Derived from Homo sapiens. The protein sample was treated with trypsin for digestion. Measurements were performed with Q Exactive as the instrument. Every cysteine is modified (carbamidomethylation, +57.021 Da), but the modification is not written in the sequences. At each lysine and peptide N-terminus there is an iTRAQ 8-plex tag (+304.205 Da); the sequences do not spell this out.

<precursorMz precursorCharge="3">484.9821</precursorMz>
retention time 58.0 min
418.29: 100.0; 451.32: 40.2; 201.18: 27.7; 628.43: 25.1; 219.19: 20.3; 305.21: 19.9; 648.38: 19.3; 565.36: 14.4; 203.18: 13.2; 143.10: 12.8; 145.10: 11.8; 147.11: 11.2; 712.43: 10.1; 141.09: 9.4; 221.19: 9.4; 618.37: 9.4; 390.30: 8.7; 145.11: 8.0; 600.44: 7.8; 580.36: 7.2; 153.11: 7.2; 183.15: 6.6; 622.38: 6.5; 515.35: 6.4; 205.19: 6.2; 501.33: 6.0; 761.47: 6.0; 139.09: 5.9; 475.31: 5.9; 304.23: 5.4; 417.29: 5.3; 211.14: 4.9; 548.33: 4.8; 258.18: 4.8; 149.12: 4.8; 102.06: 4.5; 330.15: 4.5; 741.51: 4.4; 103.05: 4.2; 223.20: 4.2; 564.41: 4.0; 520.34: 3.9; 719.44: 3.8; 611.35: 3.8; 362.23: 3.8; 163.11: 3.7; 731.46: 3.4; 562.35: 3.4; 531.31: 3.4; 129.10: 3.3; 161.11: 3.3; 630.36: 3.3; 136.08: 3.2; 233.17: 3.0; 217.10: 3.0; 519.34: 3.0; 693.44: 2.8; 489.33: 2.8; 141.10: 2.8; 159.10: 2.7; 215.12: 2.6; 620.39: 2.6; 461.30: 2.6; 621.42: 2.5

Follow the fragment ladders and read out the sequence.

Precursor: m/z 484.9821; charge: 3+; neutral mass: 1451.924 Da.

Reading the y ions from the C-terminus, with water plus a proton (19.018) as the start:
y1 451.32: +432.30 = K(+304.21)
y2 565.36: +114.04 = N
y3 712.43: +147.07 = F
From: last y ion; to: whole peptide (MH+); difference: 740.50 = a gap that this step does not resolve

b series (read from the N-terminus; start 1.007, a proton):
b1 418.29: +417.28 = L/I with the terminal +304.21
b2 515.35: +97.06 = P
b3 628.43: +113.08 = L/I
b4 741.51: +113.08 = L/I
Beyond the last b ion, up to the whole peptide (MH+, less water): 693.41 = a gap that this step does not resolve

With a calculated mass of 1451.933 Da, LPIIFNK is the matched peptide. The masses do not tell L from I, so that choice is not read from the ladders.

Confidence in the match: 99%
Fragment annotation: 418.29: b1+, 451.32: y1+, 628.43: b3+, 305.21: whole tag, 565.36: y2+, 712.43: y3+, 390.30: a1+, 600.44: a3+, 515.35: b2+, 548.33: y2-NH3+, 741.51: b4+